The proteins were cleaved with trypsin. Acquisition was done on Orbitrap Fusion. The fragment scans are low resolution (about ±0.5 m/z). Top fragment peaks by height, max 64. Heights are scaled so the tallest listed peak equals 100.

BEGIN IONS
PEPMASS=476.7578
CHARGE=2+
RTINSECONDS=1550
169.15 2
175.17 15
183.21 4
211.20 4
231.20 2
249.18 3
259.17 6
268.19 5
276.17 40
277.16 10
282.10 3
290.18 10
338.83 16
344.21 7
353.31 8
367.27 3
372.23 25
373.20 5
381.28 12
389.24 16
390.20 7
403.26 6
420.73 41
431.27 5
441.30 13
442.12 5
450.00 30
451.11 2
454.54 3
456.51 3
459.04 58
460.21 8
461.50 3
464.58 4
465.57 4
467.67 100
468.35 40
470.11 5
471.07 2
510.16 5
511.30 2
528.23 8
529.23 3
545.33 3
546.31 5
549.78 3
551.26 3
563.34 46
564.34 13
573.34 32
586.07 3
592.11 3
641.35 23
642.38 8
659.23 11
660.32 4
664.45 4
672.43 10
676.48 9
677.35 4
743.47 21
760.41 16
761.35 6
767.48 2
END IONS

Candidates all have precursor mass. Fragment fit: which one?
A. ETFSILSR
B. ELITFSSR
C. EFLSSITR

Option: C; peptide: EFLSSITR.

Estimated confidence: confident
What each peak is: 175.17 is y1; 249.18 is a2; 276.17 is y2; 277.16 is b2; 338.83 is y6(2+); 372.23 is b3-18 or y3-17; 389.24 is y3; 467.67 is precursor-18(2+); 545.33 is y5-18; 563.34 is y5; 564.34 is b5; 676.48 is y6; 760.41 is b7-18; 761.35 is b7-18 iso1